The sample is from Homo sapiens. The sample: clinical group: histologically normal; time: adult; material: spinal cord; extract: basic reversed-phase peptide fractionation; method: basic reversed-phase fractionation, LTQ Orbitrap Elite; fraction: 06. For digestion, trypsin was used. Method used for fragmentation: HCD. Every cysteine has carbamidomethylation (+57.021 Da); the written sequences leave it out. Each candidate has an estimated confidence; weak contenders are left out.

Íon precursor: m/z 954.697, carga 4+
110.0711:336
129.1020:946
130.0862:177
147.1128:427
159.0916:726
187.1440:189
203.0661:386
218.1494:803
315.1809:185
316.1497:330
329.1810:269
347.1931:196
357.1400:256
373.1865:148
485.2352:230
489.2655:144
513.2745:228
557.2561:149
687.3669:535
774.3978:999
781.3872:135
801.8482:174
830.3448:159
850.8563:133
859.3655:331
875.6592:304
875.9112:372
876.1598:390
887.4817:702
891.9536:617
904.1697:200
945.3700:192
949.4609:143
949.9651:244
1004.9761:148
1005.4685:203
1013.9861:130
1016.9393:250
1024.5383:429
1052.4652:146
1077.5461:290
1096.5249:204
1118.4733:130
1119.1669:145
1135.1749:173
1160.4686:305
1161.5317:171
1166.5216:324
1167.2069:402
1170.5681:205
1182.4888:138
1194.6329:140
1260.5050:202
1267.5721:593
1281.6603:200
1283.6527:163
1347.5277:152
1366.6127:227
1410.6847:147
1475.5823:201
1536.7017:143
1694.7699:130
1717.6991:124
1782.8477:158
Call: SDLPGSDKDTEDGSAWKQDPFQESGLHLSPTAAEAK via the M+1 peak (90%)
Mods: none; Molecular formula: C163H248N44O62; Cleavages seen: 14 of 35; Species: Homo sapiens; Observed mass: 3814.759 Da (M+1 peak)
Peaks accounted for:
* 110.0711 = immonium H
* 129.1020 = y1-H2O
* 130.0862 = y1-NH3
* 147.1128 = y1
* 159.0916 = immonium W
* 203.0661 = b2
* 218.1494 = y2
* 315.1809 = int(WK)
* 316.1497 = b3
* 329.1810 = y3-H2O
* 347.1931 = y3
* 357.1400 = int(PGSD)
* 373.1865 = int(PFQ)
* 485.2352 = int(PGSDK)
* 489.2655 = y5
* 557.2561 = b6
* 687.3669 = y7
* 774.3978 = y8
* 875.6592 = y33(4+)
* 875.9112 = y33(4+) 13C
* 876.1598 = y33(4+) 13C2
* 887.4817 = y9
* 891.9536 = y17(2+)
* 949.4609 = y18(2+)
* 949.9651 = y18(2+) 13C
* 1004.9761 = y19-NH3(2+)
* 1016.9393 = b19(2+)
* 1024.5383 = y10
* 1077.5461 = y20(2+)
* 1167.2069 = y33(3+)